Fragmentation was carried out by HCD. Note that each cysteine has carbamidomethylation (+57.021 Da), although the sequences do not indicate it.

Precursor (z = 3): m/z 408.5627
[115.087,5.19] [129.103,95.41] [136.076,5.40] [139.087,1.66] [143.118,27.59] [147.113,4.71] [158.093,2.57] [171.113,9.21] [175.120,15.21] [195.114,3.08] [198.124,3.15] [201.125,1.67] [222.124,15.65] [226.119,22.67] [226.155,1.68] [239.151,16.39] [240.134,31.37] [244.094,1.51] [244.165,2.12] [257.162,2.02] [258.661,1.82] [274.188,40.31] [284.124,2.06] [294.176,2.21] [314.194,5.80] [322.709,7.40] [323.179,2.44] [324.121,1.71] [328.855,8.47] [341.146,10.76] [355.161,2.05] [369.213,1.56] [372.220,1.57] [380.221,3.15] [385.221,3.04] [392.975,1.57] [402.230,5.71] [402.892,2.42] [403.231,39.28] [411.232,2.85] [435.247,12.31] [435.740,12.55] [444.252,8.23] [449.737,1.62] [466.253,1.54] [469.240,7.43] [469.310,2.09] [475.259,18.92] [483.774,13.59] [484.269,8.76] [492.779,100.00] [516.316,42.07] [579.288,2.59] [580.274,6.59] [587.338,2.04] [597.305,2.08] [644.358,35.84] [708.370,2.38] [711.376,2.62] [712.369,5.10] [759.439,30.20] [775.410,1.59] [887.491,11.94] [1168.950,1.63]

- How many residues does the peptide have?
  10 residues in total.

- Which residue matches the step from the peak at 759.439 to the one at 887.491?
  The observed gap, 128.052, agrees with the residue mass of glutamine (Q), 128.059.

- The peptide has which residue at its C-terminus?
  The residue is arginine (R).

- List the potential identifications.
  (pyro)-QKPQDKLEVR
Probability: 99%
Other candidates: none in contention

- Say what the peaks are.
  492.779 [y8++] | 516.316 [y4+] | 274.188 [y2+] | 403.231 [y3+] | 240.134 [b2+] | 759.439 [y6+] | 226.119 [int PQ] | 222.124 [b2-H2O+] | 175.120 [y1+] | 483.774 [y8-H2O++] | 435.740 [y7-NH3++] | 435.247 [y7-H2O++] | 887.491 [y7+] | 341.146 [int PQD] | 484.269 [y8-NH3++] | 328.855 [y8+++] | 444.252 [y7++] | 469.240 [int KPQD] | 322.709 [y5++] | 580.274 [b5+] | 314.194 [y5-NH3++] | 402.230 [b7-H2O++] | 198.124 [int PQ-CO] | 380.221 [y6++] | 385.221 [y3-H2O+] | 411.232 [b7++] | 158.093 [y1-NH3+] | 402.892 [p-NH3+++] | 708.370 [b6+] | 257.162 [y2-NH3+] | 258.661 [y4++] | 226.155 [int KP] | 244.094 [int QD]